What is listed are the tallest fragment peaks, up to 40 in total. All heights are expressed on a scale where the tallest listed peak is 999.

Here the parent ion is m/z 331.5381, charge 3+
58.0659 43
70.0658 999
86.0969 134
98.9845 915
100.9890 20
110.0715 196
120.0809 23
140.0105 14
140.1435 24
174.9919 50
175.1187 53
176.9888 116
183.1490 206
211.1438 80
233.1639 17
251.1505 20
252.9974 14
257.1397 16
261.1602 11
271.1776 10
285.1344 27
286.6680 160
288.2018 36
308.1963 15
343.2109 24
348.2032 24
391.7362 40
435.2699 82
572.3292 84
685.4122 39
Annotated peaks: 70.0658 [immonium P] | 183.1490 [a2] | 110.0715 [immonium H] | 286.6680 [y4++] | 86.0969 [immonium L/I] | 572.3292 [y4] | 435.2699 [y3] | 211.1438 [b2] | 175.1187 [y1] | 391.7362 [y6++] | 685.4122 [y5] | 288.2018 [y2] | 285.1344 [HF internal] | 343.2109 [y5++] | 348.2032 [PLH internal] | 120.0809 [immonium F] | 251.1505 [LH internal] | 233.1639 [FL-CO internal] | 257.1397 [HF-CO internal] | 308.1963 [b3] | 261.1602 [FL internal] | 271.1776 [y2-NH3]
Shortlist:
* PLPLHFLR [99%]
Mods: none | Chemical formula: C49H77N13O9 | Monoisotopic mass: 991.5967 Da | Error: -4.3 ppm | Intensity explained: 66% | Cleavages seen: 6 of 7 | Observed mass: 991.592 Da | Residues the ladder does not order: P1-L2

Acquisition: Source organism: Homo sapiens. Proteolysis: trypsin. Note that the data were acquired on Q Exactive HF with HCD fragmentation.